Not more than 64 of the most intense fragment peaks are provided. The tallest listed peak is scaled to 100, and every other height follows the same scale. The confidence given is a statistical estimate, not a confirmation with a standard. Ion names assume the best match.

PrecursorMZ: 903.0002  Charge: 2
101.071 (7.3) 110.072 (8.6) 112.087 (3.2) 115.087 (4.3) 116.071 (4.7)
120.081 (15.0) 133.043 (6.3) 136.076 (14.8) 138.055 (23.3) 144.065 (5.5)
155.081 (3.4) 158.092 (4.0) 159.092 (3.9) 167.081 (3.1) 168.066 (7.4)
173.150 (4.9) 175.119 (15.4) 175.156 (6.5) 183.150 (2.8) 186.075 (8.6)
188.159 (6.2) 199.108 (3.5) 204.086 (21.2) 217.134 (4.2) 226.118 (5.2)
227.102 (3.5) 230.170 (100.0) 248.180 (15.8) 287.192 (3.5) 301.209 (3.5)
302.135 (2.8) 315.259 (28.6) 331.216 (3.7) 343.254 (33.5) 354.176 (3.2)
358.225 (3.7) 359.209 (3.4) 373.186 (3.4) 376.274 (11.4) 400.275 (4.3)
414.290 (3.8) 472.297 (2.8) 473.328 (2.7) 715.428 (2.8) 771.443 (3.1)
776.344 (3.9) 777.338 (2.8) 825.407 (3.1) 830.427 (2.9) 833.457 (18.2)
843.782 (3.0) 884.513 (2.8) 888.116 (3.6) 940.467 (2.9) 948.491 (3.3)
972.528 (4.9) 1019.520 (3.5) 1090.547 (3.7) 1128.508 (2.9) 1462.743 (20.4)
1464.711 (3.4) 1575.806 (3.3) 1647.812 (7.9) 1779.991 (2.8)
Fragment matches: y(1) +R (175.119); y(7) (833.457); y(8) +D (948.491); y(9) +A (1019.520); y(10) +A (1090.547); y(13) +PFQ (1462.743); b(1) +(+229.16)-L (343.254); b(4) +PFQ (715.428); b(7) +AAD (972.528); y(1)-NH3 (158.092); a(1) (315.259); internal PFQ (373.186); imm. Q (101.071); imm. R-NH3 (112.087); imm. F (120.081); tag ion (230.170)
First choice: (+229.16)-LPFQAADGQVQVFR
ID confidence: strong, 85%
Alternatives: -
Modified residues: a TMT 6/10/11-plex tag on the N-terminus | Monoisotopic mass: 1803.9835 Da | Matched intensity: 50% | Bonds covered: 6 of 13 | Organism: Equus caballus | Measured neutral mass: 1803.986 Da

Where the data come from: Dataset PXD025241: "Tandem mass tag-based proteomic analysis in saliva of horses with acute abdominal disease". Taxonomy: Equus caballus. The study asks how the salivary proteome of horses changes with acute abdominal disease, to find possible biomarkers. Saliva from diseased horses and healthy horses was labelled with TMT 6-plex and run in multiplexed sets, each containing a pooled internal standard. Recorded for this sample: material: saliva; mixed conditions: acute abdominal disease and healthy horses with pooled internal standard. Protease for the digest: trypsin. Instrument of acquisition: Q Exactive Plus.